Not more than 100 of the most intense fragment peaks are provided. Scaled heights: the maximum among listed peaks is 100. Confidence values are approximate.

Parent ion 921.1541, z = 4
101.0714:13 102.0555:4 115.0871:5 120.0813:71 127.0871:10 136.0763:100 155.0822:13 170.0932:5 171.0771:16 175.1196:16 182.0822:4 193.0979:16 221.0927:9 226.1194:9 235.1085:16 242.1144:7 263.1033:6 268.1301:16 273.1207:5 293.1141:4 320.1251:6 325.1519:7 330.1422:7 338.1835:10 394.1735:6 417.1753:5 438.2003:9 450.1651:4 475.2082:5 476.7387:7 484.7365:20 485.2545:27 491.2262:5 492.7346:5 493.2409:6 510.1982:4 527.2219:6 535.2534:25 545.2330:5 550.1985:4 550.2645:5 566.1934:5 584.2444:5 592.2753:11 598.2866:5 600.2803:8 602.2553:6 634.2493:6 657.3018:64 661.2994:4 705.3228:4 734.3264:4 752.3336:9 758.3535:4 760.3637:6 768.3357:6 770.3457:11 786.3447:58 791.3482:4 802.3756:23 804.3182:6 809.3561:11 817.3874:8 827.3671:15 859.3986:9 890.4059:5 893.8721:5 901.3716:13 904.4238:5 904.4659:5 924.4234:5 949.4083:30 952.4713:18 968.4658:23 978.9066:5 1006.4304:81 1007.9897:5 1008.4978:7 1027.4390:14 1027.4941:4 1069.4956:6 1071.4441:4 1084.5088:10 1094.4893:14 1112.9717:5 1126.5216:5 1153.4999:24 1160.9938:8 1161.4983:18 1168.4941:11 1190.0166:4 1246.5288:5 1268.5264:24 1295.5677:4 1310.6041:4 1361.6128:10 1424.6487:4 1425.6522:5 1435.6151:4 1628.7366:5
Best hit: GSQGSQGPAGPP[Oxidation]GPP[Oxidation]GPP[Oxidation]GPP[Oxidation]GPSGGGYDFGYEGDFYR, probability 0.70
Fragment assignments: 175.1196 [y1]; 338.1835 [y2]; 485.2545 [y3]; 600.2803 [y4]; 657.3018 [y5]; 786.3447 [y6]; 949.4083 [y7]; 475.2082 [y7^2]; 1006.4304 [y8]; 1153.4999 [y9]; 1268.5264 [y10]; 893.8721 [y16^2]; 978.9066 [y18^2]; 1027.4390 [y19^2]; 1160.9938 [y22^2]; 273.1207 [b3]; 330.1422 [b4]; 417.1753 [b5]; 545.2330 [b6]; 602.2553 [b7]; 770.3457 [b9]; 827.3671 [b10]; 924.4234 [b11]; 1094.4893 [b13]; 1361.6128 [b16]; 1628.7366 [b19]; 768.3357 [y6-18]; 527.2219 [b6-18]; 584.2444 [b7-18]; 752.3336 [b9-18]; 809.3561 [b10-18]; 127.0871 [internal-GP-28]; 155.0822 [internal-GP]; 171.0771 [internal-P[Oxidation]G]; 193.0979 [internal-GY-28]; 221.0927 [internal-GY]; 226.1194 [internal-GPA]; 235.1085 [internal-DF-28]; 242.1144 [internal-GPS]; 263.1033 [internal-DF]; 268.1301 [internal-GPP[Oxidation]]; 293.1141 [internal-YE]; 320.1251 [internal-DFG]; 325.1519 [internal-GPP[Oxidation]G]; 438.2003 [internal-P[Oxidation]GPP[Oxidation]G]; 493.2409 [internal-PAGPP[Oxidation]G]; 535.2534 [internal-PP[Oxidation]GPP[Oxidation]G]; 101.0714 [Q immonium]; 102.0555 [E immonium]; 120.0813 [F immonium]; 136.0763 [Y immonium]; 1161.4983 [y22^2 isotope]

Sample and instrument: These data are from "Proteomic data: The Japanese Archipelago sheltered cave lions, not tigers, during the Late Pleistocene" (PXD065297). Experimental condition: organism: Panthera leo; material: bone; setting: modern museum specimen; extract: ammonium bicarbonate extraction, trypsin digestion. Digested with trypsin. Run on Orbitrap Exploris 480, fragmented with HCD.